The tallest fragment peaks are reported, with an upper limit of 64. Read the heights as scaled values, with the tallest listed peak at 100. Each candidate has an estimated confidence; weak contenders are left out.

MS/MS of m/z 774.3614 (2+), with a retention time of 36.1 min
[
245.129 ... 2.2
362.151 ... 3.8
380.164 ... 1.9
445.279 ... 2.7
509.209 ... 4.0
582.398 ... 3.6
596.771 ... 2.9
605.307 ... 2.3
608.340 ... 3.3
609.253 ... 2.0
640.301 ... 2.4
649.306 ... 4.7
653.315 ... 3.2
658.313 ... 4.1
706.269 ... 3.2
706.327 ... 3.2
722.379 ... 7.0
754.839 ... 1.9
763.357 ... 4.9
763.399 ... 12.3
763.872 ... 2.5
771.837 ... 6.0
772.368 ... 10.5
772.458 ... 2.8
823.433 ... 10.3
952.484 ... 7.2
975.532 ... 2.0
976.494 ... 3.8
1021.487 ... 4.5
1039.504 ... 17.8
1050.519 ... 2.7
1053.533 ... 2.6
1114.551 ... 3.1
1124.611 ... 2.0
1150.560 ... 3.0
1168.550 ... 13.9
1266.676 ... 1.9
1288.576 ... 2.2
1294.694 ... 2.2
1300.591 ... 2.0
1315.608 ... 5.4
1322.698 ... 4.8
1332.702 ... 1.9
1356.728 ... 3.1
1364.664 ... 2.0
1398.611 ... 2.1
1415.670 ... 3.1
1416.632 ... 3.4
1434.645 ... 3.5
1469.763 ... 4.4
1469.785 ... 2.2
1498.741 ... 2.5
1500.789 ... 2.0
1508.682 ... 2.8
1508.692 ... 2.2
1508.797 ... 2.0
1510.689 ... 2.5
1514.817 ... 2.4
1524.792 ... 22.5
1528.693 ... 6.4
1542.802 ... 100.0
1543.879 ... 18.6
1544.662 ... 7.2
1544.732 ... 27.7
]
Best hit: MTFESQ(deam)TNYLNAK 99%
Modified residues: deamidation on Q6; Formula: C67H102N16O24S; Calculated mass: 1546.6974 Da; Cleavages seen: 8 of 12; Measured neutral mass: 1546.708 Da; Residues the ladder does not order: M1-T2, L10-K13
Fragment ions:
362.151  b(3)-18
380.164  b(3)
445.279  y(4)
509.209  b(4)
608.340  y(5)
649.306  y(11)-18^2+
658.313  y(11)^2+
722.379  y(6)
823.433  y(7)
952.484  y(8)
1021.487  y(9)-18
1039.504  y(9)
1150.560  y(10)-18
1168.550  y(10)
1315.608  y(11)

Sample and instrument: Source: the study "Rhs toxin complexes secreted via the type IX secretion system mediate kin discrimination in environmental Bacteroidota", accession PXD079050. Sample species: Chryseobacterium nematophagum. enzyme=trypsin. Measurements were performed with timsTOF HT as the instrument.